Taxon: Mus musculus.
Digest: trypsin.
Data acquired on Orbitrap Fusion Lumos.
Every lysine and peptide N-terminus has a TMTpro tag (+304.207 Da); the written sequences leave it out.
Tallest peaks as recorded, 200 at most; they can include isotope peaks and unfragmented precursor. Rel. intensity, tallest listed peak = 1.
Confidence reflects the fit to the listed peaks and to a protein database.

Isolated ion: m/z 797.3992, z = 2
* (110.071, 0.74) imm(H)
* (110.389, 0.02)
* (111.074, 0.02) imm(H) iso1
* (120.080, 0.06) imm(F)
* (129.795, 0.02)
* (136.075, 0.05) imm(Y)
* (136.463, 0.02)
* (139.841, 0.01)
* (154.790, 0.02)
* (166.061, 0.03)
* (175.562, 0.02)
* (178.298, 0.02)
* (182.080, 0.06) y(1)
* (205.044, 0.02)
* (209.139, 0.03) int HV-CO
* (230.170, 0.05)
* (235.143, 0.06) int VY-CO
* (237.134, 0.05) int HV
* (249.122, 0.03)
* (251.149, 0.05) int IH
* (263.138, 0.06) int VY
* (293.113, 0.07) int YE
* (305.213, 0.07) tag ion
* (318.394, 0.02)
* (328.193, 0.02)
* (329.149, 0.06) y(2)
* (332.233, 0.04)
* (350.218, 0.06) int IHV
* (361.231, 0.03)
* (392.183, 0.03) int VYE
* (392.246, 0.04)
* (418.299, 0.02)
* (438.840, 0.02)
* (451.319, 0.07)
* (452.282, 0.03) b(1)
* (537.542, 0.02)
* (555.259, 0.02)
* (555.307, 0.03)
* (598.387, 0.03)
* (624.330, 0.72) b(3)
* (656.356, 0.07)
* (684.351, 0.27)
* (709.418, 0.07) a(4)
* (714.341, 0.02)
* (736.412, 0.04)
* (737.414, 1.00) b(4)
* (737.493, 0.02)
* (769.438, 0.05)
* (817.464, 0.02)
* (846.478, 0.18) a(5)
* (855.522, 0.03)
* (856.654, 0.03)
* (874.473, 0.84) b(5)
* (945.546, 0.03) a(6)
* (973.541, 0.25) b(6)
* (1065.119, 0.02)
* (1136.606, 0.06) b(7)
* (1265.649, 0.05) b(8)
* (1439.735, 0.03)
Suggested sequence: FGDIHVYEFY
Estimated probability: 0.99
Not ruled out: none
Modified residues: only the fixed ones | Elemental formula: C72[13C]7H105N13[15N]2O20 | Calculated mass: 1592.7836 Da | Precursor error: +0.2 ppm | Matched intensity: 80% | Backbone bonds with an ion: 8 of 9 | Protein match: Long-chain fatty acid transport protein 2 (Slc27a2, O35488) | Residues: 353-362 | Protein's organism: Mus musculus | Neutral mass: 1592.784 Da